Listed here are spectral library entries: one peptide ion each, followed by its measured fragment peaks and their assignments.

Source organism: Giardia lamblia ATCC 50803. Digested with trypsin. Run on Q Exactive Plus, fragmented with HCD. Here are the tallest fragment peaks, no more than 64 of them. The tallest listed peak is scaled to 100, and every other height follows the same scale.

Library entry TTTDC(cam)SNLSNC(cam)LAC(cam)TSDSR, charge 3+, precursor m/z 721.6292
<peaks>
159.077|10
169.134|29
171.149|14
175.106|10 "a(2)+"
175.121|11 "y(1)+"
183.149|27
185.093|9 "b(2)-H2O+"
187.144|14
197.129|24
199.144|11
199.181|8
201.124|14
202.082|9
203.103|18 "b(2)+"
211.144|30
215.139|9
226.119|8
227.102|13
228.134|9
244.165|24
262.151|44 "y(2)+"
298.176|10
316.187|44
326.172|11
464.211|16 "y(4)+"
476.211|9
542.246|15
550.255|8
559.264|20
565.260|40 "y(5)+"
582.236|9
621.806|41
627.736|7
633.322|10
681.289|11
687.310|8
701.367|33
703.359|10
725.288|64 "y(6)+"
748.446|8
768.373|12
780.279|8 "b(7)+"
796.325|100 "y(7)+"
822.405|8
849.454|16
860.443|11
874.402|11
875.377|8
880.413|8
891.422|11
893.366|15 "b(8)+"
909.410|28 "y(8)+"
917.447|14
924.955|9
945.959|8
946.464|12
960.475|8
1002.456|9
1003.446|12
1020.465|67
1046.485|25
1069.441|13 "y(9)+"
1183.484|8 "y(10)+"
1242.608|11
</peaks>
Conf.: 99%

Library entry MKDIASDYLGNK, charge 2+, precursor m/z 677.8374
<peaks>
101.071|2
102.055|4
104.053|10 "M immonium"
110.071|3
120.081|5
129.102|100 "y(1)-H2O+"
130.086|6 "y(1)-NH3+"
133.043|2
136.076|6 "Y immonium"
146.063|2
147.076|2
147.113|16 "y(1)+"
174.058|7
175.119|3
185.129|2 "internal-IA"
199.180|2
201.087|2
201.123|5 "internal-DI-CO"
215.120|4
216.098|3
217.081|2
226.118|5
229.118|3 "internal-DI"
231.096|3
233.165|3
242.186|2
243.114|3 "b(2)-NH3+"
244.129|35 "y(2)-NH3+"
245.077|22
260.142|15 "b(2)+"
260.197|24
261.157|5 "y(2)+"
268.165|3
272.124|5
283.140|3
286.175|2
303.100|5
318.177|12 "y(3)+"
357.158|2 "b(3)-H2O+"
357.213|2 "internal-KDI"
375.166|16 "b(3)+"
375.220|8
385.208|7
392.199|2
418.128|24
431.262|7 "y(4)+"
460.259|3 "a(4)+"
488.253|4 "b(4)+"
503.220|2
504.269|5
559.289|3 "b(5)+"
594.325|7 "y(5)+"
612.317|12 "y(11)++"
659.303|2
665.270|2
709.351|4 "y(6)+"
778.362|2
796.384|13 "y(7)+"
854.379|2
862.408|2
867.420|24 "y(8)+"
980.505|11 "y(9)+"
1077.522|2 "y(10)-H2O+"
1095.530|32 "y(10)+"
</peaks>
Conf.: 99%

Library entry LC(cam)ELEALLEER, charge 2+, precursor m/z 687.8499
<peaks>
101.071|11
102.055|17 "E immonium"
104.053|10
110.072|22
120.081|53
129.102|17
130.086|7
131.118|75
133.043|20 "C(cam) immonium"
133.060|9
136.076|32
141.102|7
143.118|7
147.113|12
150.058|9
156.077|6
157.133|21 "internal-AL-CO"
159.092|8
173.128|11
175.119|31 "y(1)+"
179.048|9
183.113|25
185.129|9 "internal-AL"
187.144|19
197.128|8
199.071|8
199.180|9
201.123|51
215.103|15
215.139|14 "internal-EL-CO"
228.134|20
229.118|10
233.165|12
243.133|14 "internal-EL"
244.093|9
246.126|23 "a(2)+"
257.095|24
262.085|8 "internal-C(cam)E-CO"
274.122|76 "b(2)+"
286.139|24
290.080|35 "internal-C(cam)E"
298.139|7
304.161|30 "y(2)+"
312.155|29
316.150|11
403.164|71 "b(3)+"
433.203|21 "y(3)+"
494.286|9
516.251|6 "b(4)+"
532.207|8 "internal-C(cam)ELE"
546.289|33 "y(4)+"
659.373|35 "y(5)+"
730.409|73 "y(6)+"
746.413|7
841.443|6 "y(7)-H2O+"
859.451|78 "y(7)+"
875.445|8
926.482|8
972.535|67 "y(8)+"
976.494|26
987.563|23
1083.564|14 "y(9)-H2O+"
1101.578|100 "y(9)+"
1261.602|11 "y(10)+"
</peaks>
Conf.: 99%